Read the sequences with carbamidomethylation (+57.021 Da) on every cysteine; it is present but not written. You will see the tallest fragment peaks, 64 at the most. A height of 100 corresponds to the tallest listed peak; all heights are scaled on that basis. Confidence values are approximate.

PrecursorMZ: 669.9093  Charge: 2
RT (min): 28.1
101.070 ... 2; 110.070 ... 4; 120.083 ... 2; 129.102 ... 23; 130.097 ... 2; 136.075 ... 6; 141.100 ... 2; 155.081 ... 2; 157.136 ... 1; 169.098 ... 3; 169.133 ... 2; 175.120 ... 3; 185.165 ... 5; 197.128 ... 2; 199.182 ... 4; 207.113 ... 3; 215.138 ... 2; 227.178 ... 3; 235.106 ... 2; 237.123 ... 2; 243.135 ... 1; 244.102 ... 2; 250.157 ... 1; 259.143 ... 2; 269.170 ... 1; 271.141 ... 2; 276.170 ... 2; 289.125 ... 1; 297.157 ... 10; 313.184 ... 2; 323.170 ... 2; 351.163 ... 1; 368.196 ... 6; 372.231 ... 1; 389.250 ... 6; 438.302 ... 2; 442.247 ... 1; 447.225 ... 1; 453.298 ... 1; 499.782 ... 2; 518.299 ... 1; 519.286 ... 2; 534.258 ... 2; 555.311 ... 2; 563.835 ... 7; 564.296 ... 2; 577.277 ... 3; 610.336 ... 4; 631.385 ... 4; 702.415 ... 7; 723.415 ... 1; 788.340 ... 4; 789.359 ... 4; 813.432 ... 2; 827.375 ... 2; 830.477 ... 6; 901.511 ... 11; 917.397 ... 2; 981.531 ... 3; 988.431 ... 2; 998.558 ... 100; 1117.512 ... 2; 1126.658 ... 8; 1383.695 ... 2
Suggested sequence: VIKPAQALELTR
Est. probability: 0.99
Alternatives: none found
Modifications: none
Calculated mass: 1337.8031 Da
Mass error: +0.7 ppm
Matched intensity: 66%
Backbone bonds with an ion: 10 of 11
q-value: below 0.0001
From protein: Golgi associated RAB2 interactor protein-like Rab2B-binding domain-containing protein (GARIN6, G1T259)
Position in protein: 88-99
Residues the ladder does not order: V1-I2
What each peak is: {"175.120": "y1+", "276.170": "y2+", "389.250": "y3+", "518.299": "y4+", "631.385": "y5+", "702.415": "y6+", "830.477": "y7+", "901.511": "y8+", "998.558": "y9+", "499.782": "y9++", "1126.658": "y10+", "563.835": "y10++", "438.302": "b4+", "259.143": "y2-NH3+", "372.231": "y3-NH3+", "813.432": "y7-NH3+", "442.247": "y8-H2O++", "981.531": "y9-NH3+", "555.311": "y10-NH3++", "185.165": "a2+", "169.098": "internal-PA", "197.128": "internal-LT-H2O", "215.138": "internal-LT", "243.135": "internal-LE", "271.141": "internal-AQA", "297.157": "internal-PAQ", "368.196": "internal-PAQA", "101.070": "imm Q"}

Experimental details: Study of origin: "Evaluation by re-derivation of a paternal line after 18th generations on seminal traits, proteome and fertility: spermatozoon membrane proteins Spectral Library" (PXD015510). The sample was sourced from Oryctolagus cuniculus cuniculus. The study asks whether 18 generations of selection for daily growth in a paternal rabbit line changed seminal traits, seminal plasma and sperm proteome, and fertility, comparing two groups re-derived from vitrified embryos. This dataset is the spectral library for spermatozoon membrane proteins, built from a pool of all membrane samples. Pooled sperm membrane protein extracts resolved by 1D SDS-PAGE, 5 gel slices in-gel trypsin digested; nanoLC C18 30-min gradient on TripleTOF 5600, data-dependent acquisition for SWATH spectral library. Recorded for this sample: strain: paternal line R; material: spermatozoa. Proteolytic enzyme: trypsin. Instrument = TripleTOF 5600.